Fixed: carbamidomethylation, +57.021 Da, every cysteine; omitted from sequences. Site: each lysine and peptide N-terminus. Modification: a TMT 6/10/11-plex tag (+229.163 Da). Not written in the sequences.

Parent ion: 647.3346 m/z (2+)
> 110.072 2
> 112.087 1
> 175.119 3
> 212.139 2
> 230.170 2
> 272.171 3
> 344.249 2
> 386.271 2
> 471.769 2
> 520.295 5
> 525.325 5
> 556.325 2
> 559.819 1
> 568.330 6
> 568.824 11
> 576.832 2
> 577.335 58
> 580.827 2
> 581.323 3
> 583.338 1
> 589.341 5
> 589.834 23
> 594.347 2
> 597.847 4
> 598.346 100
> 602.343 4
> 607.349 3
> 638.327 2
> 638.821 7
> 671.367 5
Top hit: RSES(ph)PRPR
Conf.: 99%
Formula: C47[13C]4H90N18[15N]O18P
Matched intensity: 51%
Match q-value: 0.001
Protein match: Lysine-specific demethylase 6B (Kdm6b, Q5NCY0)
Position in protein: 626-633
Taxon: Mus musculus
Residues the ladder does not order: S2-E3, P5-R6
Annotated peaks:
> 110.072 2 <n/a>
> 112.087 1 <R-NH3 immonium>
> 175.119 3 <y1>
> 212.139 2 <n/a>
> 230.170 2 <cleaved tag>
> 272.171 3 <y2>
> 344.249 2 <n/a>
> 386.271 2 <b1>
> 471.769 2 <n/a>
> 520.295 5 <n/a>
> 525.325 5 <y4>
> 556.325 2 <n/a>
> 559.819 1 <n/a>
> 568.330 6 <n/a>
> 568.824 11 <n/a>
> 576.832 2 <n/a>
> 577.335 58 <n/a>
> 580.827 2 <n/a>
> 581.323 3 <n/a>
> 583.338 1 <n/a>
> 589.341 5 <n/a>
> 589.834 23 <n/a>
> 594.347 2 <y5-H3PO4>
> 597.847 4 <n/a>
> 598.346 100 <precursor-H3PO4++>
> 602.343 4 <b3>
> 607.349 3 <n/a>
> 638.327 2 <precursor-H2O++>
> 638.821 7 <precursor-NH3++>
> 671.367 5 <b4-H3PO4>

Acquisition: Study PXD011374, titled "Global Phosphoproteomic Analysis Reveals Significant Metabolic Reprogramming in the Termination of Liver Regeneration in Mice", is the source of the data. This one is from Mus musculus. Sample details: material: liver; extract: phosphopeptides (IMAC enrichment). Peptides were generated by digestion with trypsin. MS instrument: Q Exactive Plus | fragmentation: HCD.